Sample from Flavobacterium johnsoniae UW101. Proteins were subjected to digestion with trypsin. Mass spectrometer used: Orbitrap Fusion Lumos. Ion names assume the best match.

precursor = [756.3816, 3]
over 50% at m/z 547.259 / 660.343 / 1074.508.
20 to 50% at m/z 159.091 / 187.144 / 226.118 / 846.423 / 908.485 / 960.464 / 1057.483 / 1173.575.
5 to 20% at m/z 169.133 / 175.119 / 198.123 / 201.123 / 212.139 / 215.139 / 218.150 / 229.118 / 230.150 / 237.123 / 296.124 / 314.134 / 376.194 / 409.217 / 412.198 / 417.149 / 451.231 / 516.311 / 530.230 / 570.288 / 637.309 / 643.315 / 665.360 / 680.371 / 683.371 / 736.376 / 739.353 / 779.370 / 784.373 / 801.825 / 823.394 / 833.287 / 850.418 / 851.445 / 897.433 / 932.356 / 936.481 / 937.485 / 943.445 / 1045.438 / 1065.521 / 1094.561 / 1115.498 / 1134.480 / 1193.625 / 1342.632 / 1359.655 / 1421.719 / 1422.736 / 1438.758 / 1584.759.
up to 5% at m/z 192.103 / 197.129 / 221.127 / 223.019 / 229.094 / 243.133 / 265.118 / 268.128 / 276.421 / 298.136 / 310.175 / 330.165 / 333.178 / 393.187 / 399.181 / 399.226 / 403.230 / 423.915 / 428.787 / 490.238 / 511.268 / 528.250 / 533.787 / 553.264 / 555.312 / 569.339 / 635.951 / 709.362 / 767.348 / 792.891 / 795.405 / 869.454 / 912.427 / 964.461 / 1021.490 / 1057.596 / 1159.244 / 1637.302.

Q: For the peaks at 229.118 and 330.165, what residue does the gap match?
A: Observed 101.047, residue mass 101.048, matched to threonine (T).

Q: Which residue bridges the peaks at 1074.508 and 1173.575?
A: The residue mass of valine (V) is 99.068, which matches the gap of 99.067.

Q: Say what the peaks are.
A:
* 175.119 = y1 +R
* 376.194 = y3 +SN
* 490.238 = y4 +N
* 547.259 = y5 +G
* 660.343 = y6 +L
* 846.423 = y7 +W
* 960.464 = y8 +N
* 1074.508 = y9 +N
* 1173.575 = y10 +V
* 1359.655 = y11 +W
* 1584.759 = y13 +PQ
* 792.891 = y13 2+
* 229.118 = b2 +LD
* 330.165 = b3 +T
* 555.312 = b5 +KP
* 683.371 = b6 +Q
* 908.485 = b8 +PQ
* 1094.561 = b9 +W
* 1193.625 = b10 +V
* 1421.719 = b12 +NN
* 530.230 = y5-NH3
* 643.315 = y6-NH3
* 943.445 = y8-NH3
* 1057.483 = y9-NH3
* 1342.632 = y11-NH3
* 784.373 = y13-NH3 2+
* 665.360 = b6-H2O
* 201.123 = a2
* 198.123 = PQ-CO internal
* 212.139 = TK-H2O internal
* 226.118 = PQ internal
* 229.094 = NN internal
* 230.150 = TK internal
* 412.198 = PQW internal
* 451.231 = PQPQ internal
* 511.268 = PQWV internal
* 637.309 = PQPQW internal
* 736.376 = PQPQWV internal
* 739.353 = PQWVNN internal
* 159.091 = imm. W

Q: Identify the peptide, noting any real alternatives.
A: LDTKPQPQWVNNWLGNSNR
Posterior probability: 99%
Not ruled out: none in contention

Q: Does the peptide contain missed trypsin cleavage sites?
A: There are none.

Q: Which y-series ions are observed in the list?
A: y1, y3, y4, y5, y6, y7, y8, y9, y10, y11 and y13.